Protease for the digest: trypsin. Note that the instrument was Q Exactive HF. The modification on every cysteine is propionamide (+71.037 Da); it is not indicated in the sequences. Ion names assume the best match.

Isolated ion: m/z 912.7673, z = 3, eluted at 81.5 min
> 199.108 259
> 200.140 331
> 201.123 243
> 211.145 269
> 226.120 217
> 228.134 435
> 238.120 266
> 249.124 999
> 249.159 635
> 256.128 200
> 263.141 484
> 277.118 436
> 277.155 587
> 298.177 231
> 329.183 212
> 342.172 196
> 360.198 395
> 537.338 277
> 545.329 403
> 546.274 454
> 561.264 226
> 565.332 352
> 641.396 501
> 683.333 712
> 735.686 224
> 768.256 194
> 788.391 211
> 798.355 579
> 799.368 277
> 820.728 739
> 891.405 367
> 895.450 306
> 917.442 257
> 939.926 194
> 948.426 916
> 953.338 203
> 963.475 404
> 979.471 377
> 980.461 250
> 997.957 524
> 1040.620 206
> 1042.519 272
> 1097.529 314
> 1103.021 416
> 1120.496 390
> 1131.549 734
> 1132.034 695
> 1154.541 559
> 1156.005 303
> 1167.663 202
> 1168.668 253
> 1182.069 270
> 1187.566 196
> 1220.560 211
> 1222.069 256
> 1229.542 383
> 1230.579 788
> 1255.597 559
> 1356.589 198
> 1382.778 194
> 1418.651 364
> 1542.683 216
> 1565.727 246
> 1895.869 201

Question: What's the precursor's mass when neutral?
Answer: Taking the proton mass 1.00728 off the m/z and then multiplying by 3 gives 2735.280 Da.

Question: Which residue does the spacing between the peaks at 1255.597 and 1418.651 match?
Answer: The interval measures 163.054 and matches tyrosine (Y), residue mass 163.063.

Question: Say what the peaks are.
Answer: y3 360.198 | y4 546.274 | y5 683.333 | y5++ 342.172 | y6 798.355 | y8 1097.529 | y9 1154.541 | y10 1255.597 | y11 1418.651 | y12 1565.727 | y14++ 891.405 | y15 1895.869 | y15++ 948.426 | y16++ 997.957 | y18++ 1103.021 | y19++ 1131.549 | y20++ 1182.069 | y21++ 1230.579 | y21+++ 820.728 | b2 277.118 | b10 1042.519 | y15-NH3++ 939.926 | y21-NH3++ 1222.069 | a2 249.124 | internal PT 199.108 | internal PL 211.145 | internal PTG-H2O 238.120 | internal PTG 256.128 | internal PTGPLV 565.332

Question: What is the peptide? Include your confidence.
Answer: FEPTGPLVNSEFYTGWLDHWGQR 0.99